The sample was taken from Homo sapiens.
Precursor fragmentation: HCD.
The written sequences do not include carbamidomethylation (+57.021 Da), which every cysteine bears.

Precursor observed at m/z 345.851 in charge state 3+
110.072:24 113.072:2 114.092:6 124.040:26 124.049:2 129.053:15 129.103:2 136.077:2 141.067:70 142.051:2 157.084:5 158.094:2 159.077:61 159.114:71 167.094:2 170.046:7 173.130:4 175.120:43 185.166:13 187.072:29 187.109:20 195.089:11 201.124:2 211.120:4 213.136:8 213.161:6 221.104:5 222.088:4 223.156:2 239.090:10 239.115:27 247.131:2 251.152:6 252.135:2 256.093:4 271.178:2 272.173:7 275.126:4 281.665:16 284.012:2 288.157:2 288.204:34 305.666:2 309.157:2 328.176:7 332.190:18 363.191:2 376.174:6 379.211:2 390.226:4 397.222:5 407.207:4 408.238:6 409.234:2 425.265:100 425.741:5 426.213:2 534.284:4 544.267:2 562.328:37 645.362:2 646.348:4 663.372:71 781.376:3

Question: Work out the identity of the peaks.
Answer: y3 at 425.265, y5 at 663.372, internal SV-CO at 159.114, a2 at 159.077, y1 at 175.120, y4 at 562.328, y2 at 288.204, b2 at 187.072, internal TH at 239.115, imm(H) at 110.072, internal SV at 187.109, y5^2 at 332.190, y4^2 at 281.665, y3^2 at 213.136, internal HI at 251.152, internal THH at 376.174, y3-NH3 at 408.238, internal TH-H2O at 221.104, y5-NH3 at 646.348, internal HH at 275.126, internal TH-CO at 211.120, internal VT-CO at 173.130, b3-H2O at 256.093, y5-H2O at 645.362, internal VT at 201.124, internal SVT at 288.157, internal HI-CO at 223.156, internal HH-CO at 247.131, y1-NH3 at 158.094, y2-NH3 at 271.178

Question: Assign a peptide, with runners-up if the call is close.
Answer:
* GESVTHHIR (prob. 0.99)

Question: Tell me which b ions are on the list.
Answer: b2.

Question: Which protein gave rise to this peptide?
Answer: Guanine nucleotide-binding protein-like 1 (GNL1, P36915), residues 53 to 61.

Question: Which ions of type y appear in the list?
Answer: y1, y2, y3, y4 and y5.

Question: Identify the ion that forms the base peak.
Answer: You are looking at y3 at m/z 425.265, which corresponds to the last 3 residues (HIR), charge 1+.